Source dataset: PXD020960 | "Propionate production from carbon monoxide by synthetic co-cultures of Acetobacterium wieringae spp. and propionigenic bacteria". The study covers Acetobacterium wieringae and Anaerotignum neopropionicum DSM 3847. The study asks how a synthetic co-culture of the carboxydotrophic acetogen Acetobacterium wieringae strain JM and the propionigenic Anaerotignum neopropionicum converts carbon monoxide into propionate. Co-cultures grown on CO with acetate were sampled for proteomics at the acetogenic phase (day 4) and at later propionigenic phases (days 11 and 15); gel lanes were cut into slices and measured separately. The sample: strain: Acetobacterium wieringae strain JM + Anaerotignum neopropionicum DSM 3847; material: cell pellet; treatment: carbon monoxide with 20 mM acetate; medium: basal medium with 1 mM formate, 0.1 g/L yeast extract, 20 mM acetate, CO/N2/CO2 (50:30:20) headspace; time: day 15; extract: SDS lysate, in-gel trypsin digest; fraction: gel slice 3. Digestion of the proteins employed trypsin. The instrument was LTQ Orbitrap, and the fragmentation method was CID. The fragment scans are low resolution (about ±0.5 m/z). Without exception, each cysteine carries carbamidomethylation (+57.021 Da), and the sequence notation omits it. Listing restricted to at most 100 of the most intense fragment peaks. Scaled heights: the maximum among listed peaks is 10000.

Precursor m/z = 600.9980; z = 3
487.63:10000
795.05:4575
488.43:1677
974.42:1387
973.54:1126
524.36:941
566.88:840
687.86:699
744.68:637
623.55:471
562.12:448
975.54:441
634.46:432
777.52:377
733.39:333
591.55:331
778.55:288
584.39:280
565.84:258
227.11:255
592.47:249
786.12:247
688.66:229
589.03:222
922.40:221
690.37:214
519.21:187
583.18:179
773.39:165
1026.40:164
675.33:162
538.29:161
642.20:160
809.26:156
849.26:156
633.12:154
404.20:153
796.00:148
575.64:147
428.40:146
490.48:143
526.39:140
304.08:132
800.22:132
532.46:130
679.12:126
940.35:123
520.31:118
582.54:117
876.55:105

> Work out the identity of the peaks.
634.46 → y6
733.39 → y7 +V
974.42 → y9 +LK
487.63 → y9^2
565.84 → y11^2 +GV
623.55 → y12^2 +D
687.86 → y13^2 +E
744.68 → y14^2 +L
795.05 → y15^2 +T
584.39 → b11^2
690.37 → b13-H2O^2
975.54 → y9 iso1

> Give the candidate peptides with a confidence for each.
VLTLEDGVLKVDDATGR
Probability: 99%

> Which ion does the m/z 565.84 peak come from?
That peak, m/z 565.84, is y11^2: the last 11 residues (GVLKVDDATGR), charge 2+.